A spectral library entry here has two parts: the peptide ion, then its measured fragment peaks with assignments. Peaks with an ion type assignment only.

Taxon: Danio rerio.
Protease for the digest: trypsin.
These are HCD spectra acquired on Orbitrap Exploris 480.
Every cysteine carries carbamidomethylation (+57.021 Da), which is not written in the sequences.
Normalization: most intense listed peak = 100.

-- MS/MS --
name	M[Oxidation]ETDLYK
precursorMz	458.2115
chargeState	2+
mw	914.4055
    m/z (Th)          int          Ion
--------------------------------------
     129.102        100.0       y1-H2O
     130.086         28.7       y1-NH3
     136.076         40.6       imm. Y
     147.113         54.2           y1
     213.087          8.8     b2-CH4SO
     249.091         12.2           a2
     310.177         29.8           y2
     423.264         12.7           y3
     426.212         34.1 parent-CH4SO++
     429.161          8.8     b4-CH4SO
     449.699          4.3 parent-NH3++
     493.161          4.6           b4
     538.287         10.7           y4
     542.244         13.5     b5-CH4SO
     639.335         19.4           y5
     705.308          4.9     b6-CH4SO
     750.370          8.9       y6-H2O
     768.380          9.7           y6
Probability correct: 99%